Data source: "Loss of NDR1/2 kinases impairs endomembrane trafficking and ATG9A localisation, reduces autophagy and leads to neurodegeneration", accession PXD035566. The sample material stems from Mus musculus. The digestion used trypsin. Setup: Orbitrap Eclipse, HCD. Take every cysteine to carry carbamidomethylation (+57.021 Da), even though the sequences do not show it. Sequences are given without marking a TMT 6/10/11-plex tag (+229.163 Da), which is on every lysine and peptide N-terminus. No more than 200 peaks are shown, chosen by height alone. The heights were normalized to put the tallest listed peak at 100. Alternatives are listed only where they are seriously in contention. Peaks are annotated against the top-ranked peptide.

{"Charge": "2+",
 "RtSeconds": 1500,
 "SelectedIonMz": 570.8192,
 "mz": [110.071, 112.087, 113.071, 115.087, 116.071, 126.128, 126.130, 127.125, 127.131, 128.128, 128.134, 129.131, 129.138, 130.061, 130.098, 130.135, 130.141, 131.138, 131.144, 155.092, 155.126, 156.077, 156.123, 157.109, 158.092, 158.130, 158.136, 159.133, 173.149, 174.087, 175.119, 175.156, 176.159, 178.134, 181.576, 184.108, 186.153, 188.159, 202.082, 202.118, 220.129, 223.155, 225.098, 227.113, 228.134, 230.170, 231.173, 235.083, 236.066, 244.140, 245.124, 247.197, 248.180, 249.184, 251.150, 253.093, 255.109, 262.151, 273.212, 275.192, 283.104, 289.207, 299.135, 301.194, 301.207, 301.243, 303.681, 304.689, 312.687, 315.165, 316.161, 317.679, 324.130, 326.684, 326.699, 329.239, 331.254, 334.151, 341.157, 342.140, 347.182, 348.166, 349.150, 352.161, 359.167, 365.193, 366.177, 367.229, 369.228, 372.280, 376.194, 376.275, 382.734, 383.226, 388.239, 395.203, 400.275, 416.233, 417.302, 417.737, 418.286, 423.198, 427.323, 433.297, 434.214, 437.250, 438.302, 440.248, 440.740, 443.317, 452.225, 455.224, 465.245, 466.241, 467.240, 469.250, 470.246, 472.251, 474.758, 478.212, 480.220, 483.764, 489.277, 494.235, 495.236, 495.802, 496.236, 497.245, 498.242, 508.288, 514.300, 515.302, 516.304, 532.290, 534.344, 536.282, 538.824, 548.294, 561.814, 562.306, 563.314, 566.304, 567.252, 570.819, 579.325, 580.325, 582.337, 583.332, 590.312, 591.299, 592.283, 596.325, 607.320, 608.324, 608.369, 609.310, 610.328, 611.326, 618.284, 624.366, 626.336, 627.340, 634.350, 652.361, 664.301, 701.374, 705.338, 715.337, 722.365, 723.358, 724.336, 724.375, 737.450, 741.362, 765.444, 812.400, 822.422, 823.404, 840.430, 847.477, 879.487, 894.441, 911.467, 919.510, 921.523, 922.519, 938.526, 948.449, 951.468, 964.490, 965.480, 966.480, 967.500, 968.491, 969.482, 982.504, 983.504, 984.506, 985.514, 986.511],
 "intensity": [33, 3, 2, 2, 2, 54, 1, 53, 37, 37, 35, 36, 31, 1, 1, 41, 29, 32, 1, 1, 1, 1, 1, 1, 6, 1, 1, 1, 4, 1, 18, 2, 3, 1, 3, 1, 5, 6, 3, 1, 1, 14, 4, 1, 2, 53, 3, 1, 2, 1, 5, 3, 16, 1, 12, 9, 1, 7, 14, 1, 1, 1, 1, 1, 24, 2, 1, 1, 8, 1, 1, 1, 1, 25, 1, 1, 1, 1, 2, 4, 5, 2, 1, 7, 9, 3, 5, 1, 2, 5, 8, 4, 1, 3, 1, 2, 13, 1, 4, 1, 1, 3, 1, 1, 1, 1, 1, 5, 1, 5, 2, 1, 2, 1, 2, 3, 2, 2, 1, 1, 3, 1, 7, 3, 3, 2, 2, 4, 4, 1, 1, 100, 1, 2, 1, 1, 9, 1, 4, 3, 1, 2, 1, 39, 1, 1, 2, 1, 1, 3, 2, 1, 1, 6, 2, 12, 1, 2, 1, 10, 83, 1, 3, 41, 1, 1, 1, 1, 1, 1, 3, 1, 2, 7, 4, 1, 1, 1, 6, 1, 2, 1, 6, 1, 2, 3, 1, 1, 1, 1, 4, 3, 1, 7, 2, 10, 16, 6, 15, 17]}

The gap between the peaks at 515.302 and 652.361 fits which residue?
Subtraction gives 137.059, which matches the residue mass of histidine (H) (137.059).

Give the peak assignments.
110.071 → immonium H
112.087 → immonium R-NH3
126.128 → reporter ion
126.130 → reporter ion
127.125 → reporter ion
127.131 → reporter ion
128.128 → reporter ion
128.134 → reporter ion
129.131 → reporter ion
129.138 → reporter ion
130.135 → reporter ion
130.141 → reporter ion
131.138 → reporter ion
131.144 → reporter ion
157.109 → y1-H2O
158.092 → y1-NH3
174.087 → int NS-CO
175.119 → y1
202.082 → int NS
223.155 → int HI-CO
225.098 → int DH-CO
228.134 → int IN
230.170 → whole tag
231.173 → whole tag 13C
244.140 → y2-H2O
245.124 → y2-NH3
251.150 → int HI
253.093 → int DH
262.151 → y2
273.212 → a1
301.207 → b1
315.165 → int INS
317.679 → b4-H2O++
326.684 → b4++
352.161 → int VDH
359.167 → y3-NH3
365.193 → int HIN
366.177 → int DHI
372.280 → a2
376.194 → y3
383.226 → b5++
400.275 → b2
440.248 → b6++
452.225 → int HINS
465.245 → int VDHI
472.251 → y4-NH3
474.758 → b7-H2O++
480.220 → int DHIN
483.764 → b7++
489.277 → y4
515.302 → b3
516.304 → b3 13C
561.814 → p-H2O++
562.306 → p-NH3++
570.819 → p++
608.324 → y5-H2O
609.310 → y5-NH3
624.366 → a4
626.336 → y5
627.340 → y5 13C
634.350 → b4-H2O
652.361 → b4
723.358 → y6-H2O
724.336 → y6-NH3
737.450 → a5
741.362 → y6
765.444 → b5
822.422 → y7-H2O
823.404 → y7-NH3
840.430 → y7
879.487 → b6

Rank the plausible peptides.
AVDHINSR
Probability: 0.99
Other possibilities: none in contention

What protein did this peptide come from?
Gamma-enolase (Eno2, P17183), residues 65 to 72.

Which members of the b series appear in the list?
b1, b2, b3, b4, b5, b6 and b7.